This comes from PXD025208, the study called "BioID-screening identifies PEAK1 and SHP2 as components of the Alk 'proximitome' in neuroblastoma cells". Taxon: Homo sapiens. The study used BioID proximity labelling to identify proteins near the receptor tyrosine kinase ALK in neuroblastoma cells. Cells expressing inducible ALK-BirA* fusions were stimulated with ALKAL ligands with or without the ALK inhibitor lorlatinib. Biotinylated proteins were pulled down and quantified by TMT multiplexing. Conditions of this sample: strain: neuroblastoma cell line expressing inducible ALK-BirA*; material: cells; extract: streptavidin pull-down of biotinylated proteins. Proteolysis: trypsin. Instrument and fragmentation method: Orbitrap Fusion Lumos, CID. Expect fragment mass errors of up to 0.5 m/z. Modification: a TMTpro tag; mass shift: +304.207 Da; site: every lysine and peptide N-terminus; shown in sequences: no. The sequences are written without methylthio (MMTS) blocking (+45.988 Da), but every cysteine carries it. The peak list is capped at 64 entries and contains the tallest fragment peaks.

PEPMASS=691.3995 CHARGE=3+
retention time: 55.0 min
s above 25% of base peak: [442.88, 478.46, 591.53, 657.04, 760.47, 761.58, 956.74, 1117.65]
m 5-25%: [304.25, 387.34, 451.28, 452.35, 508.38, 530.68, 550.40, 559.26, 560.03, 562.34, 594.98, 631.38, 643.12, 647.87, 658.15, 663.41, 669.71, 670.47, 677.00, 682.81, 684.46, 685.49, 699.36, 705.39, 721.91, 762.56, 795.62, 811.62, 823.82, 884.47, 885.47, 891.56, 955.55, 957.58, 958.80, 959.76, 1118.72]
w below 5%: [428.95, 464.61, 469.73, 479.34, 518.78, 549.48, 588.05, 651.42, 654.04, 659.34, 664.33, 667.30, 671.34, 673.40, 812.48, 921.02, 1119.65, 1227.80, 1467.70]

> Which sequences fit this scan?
{"SVAHGQAPEMPLVK": "very strong, 99%"}

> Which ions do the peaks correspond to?
442.88 = b6^2, 451.28 = y1, 452.35 = y1 M+1, 478.46 = b7^2, 550.40 = y2, 559.26 = y7^2, 562.34 = b3, 591.53 = b9^2, 594.98 = y8^2, 647.87 = b10-18^2, 657.04 = b10^2, 663.41 = y3, 664.33 = y3 M+1, 685.49 = precursor-18^3, 699.36 = b4, 705.39 = b11^2, 760.47 = y4, 761.58 = y4 M+1, 811.62 = b13^2, 884.47 = b6, 891.56 = y5, 955.55 = b7, 1117.65 = y7, 1118.72 = y7 M+1

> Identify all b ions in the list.
b3, b4, b6, b7, b9, b10, b11 and b13.

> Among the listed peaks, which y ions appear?
y1, y2, y3, y4, y5, y7 and y8.

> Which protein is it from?
Lysine-rich nucleolar protein 1 (KNOP1, Q1ED39), residues 52 to 65.